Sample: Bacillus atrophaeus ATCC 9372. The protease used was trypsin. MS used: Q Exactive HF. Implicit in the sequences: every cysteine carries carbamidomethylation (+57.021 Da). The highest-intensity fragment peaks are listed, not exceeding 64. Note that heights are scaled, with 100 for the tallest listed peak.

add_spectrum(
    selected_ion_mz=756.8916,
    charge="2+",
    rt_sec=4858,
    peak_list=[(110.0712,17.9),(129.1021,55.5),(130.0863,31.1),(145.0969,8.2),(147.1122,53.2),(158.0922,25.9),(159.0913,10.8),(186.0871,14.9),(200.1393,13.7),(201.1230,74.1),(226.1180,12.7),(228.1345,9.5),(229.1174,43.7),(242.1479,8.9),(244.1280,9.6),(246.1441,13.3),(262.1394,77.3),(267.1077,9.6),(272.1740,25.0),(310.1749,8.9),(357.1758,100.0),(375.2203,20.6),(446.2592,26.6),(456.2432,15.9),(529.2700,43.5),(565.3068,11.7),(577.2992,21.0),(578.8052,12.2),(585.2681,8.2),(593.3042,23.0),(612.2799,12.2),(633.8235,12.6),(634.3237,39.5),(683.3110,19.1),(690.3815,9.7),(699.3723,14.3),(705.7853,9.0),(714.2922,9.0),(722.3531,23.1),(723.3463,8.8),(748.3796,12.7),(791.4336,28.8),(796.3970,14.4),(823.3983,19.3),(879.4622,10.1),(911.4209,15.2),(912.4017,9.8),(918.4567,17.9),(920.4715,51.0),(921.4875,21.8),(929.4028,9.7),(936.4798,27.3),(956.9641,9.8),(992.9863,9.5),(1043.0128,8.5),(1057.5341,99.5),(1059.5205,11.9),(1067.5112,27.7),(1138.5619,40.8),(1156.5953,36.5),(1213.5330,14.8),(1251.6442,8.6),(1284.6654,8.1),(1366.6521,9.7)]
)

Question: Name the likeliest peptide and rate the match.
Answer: DIQVHETLMAIDK, probability 0.99

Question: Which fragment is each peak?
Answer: {"immonium H": 110.0712, "y1-H2O": 129.1021, "y1-NH3": 130.0863, "y1": 147.1122, "int QV-CO": 200.1393, "a2": 201.1230, "int QV": 228.1345, "b2": 229.1174, "int IQ": 242.1479, "y2-H2O": 244.1280, "y2": 262.1394, "int HE": 267.1077, "b3": 357.1758, "y3": 375.2203, "y4": 446.2592, "b4": 456.2432, "y9^2+": 529.2700, "a5": 565.3068, "y5": 577.2992, "y10^2+": 578.8052, "b5": 593.3042, "y11-H2O^2+": 633.8235, "y11-NH3^2+": 634.3237, "y6": 690.3815, "y12^2+": 699.3723, "b6": 722.3531, "precursor-NH3^2+": 748.3796, "y7": 791.4336, "b7": 823.3983, "b8-H2O": 918.4567, "y8": 920.4715, "b8": 936.4798, "y9": 1057.5341, "b9": 1067.5112, "b10": 1138.5619, "y10": 1156.5953, "b11": 1251.6442, "y11": 1284.6654, "b12": 1366.6521}

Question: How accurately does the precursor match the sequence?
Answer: Expected m/z 756.8900; deviation +2.2 ppm.

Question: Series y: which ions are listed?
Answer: y1, y2, y3, y4, y5, y6, y7, y8, y9, y10, y11 and y12.

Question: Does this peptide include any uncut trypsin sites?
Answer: Count: 0.